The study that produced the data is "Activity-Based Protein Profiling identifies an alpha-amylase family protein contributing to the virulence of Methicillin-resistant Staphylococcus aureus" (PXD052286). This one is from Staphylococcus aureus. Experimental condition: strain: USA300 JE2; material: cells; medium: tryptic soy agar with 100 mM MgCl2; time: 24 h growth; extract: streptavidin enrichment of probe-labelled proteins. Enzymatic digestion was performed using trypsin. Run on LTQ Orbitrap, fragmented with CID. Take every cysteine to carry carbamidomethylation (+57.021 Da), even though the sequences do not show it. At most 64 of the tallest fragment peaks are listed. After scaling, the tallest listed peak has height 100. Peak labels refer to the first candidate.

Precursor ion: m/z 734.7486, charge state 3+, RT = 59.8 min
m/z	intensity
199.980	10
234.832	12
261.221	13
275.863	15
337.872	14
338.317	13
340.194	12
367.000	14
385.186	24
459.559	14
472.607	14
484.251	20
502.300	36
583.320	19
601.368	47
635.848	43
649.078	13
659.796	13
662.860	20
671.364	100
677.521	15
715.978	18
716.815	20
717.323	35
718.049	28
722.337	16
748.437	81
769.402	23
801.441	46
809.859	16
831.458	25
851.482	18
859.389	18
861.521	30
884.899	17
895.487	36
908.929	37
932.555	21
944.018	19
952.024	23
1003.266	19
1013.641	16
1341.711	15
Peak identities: y7+ 748.437, y6+ 601.368, y5+ 502.300, y19++ 895.487, y8+ 861.521, y17++ 831.458, y20++ 952.024, y9+ 932.555, b15+ 1341.711
ID: VTVLGAGTMGAQLAALFVNAGLK (prob. 90%)
Theoretical neutral mass: 2201.2242 Da
Error: -0.1 ppm
Matched intensity: 30%
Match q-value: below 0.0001
Precursor neutral mass: 2201.224 Da
Order taken from the database: V1-V3, G5-A6, G7-A14, N19-K23